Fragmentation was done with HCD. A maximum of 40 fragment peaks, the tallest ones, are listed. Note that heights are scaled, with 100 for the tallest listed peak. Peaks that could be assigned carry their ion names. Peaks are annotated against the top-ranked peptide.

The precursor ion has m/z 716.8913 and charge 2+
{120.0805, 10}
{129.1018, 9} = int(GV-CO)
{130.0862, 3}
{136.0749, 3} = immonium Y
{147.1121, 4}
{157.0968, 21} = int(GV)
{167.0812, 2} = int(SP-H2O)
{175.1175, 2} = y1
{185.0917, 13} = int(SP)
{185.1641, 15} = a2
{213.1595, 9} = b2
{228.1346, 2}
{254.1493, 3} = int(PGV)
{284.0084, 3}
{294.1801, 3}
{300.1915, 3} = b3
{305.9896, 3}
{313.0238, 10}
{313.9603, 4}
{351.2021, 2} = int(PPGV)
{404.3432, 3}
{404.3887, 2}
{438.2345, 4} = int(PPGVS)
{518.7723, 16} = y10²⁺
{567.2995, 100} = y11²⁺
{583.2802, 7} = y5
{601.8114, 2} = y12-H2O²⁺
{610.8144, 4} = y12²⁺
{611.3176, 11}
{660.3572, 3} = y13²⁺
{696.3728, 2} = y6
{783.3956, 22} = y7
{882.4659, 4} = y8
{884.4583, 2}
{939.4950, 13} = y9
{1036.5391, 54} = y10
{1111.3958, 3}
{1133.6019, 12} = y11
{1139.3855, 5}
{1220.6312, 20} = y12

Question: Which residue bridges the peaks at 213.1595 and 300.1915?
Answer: Gap 87.0320: serine (S), residue mass 87.0320.

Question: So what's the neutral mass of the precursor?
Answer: Using (m/z − 1.00728) × 2, the mass is 1431.768 Da.

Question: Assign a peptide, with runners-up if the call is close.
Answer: LVSPPGVSIASYSR 99%

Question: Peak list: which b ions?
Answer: b2 and b3.

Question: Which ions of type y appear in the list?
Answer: y1, y5, y6, y7, y8, y9, y10, y11, y12 and y13.